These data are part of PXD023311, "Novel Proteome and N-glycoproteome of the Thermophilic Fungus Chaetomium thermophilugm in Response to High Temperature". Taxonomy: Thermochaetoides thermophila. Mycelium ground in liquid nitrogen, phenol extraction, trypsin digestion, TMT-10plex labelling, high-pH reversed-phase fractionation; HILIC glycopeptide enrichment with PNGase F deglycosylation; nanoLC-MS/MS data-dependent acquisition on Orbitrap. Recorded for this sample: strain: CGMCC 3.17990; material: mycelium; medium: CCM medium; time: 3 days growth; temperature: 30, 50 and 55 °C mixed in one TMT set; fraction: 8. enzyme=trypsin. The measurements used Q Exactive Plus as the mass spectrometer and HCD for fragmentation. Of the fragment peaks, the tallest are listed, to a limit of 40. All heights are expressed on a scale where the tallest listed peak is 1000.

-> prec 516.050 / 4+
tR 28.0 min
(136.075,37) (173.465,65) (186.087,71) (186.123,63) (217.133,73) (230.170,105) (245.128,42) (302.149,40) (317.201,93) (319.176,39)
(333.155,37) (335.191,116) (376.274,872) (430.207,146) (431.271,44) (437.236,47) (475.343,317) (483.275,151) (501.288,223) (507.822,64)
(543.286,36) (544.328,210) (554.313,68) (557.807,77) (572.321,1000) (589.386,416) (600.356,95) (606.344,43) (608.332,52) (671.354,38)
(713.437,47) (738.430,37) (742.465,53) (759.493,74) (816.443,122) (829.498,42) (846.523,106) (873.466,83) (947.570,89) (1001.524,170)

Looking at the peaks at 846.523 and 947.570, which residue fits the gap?
A gap of 101.047 fits threonine (T), residue mass 101.048.

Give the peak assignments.
572.321 [b4], 376.274 [y1], 589.386 [y3], 475.343 [y2], 501.288 [b3], 544.328 [a4], 1001.524 [b8], 483.275 [b3-H2O], 430.207 [internal-PFGQ], 816.443 [b6], 846.523 [y6], 230.170 [whole tag], 317.201 [b1], 947.570 [y7], 873.466 [b7], 759.493 [y5], 217.133 [internal-PF-CO], 186.087 [internal-GQ], 554.313 [b4-H2O], 742.465 [y5-NH3], 245.128 [internal-PF], 829.498 [y6-NH3], 302.149 [internal-PFG], 333.155 [internal-FGQ]

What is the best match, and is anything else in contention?
(tmt)-SPSAPFGQLTSGLNVK(tmt) (0.99)

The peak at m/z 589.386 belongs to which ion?
The peak at m/z 589.386 is assigned to y3, which represents the last 3 residues (NVK), charge 1+.

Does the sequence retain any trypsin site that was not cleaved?
Missed cleavages: none.

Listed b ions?
b1, b3, b4, b6, b7 and b8.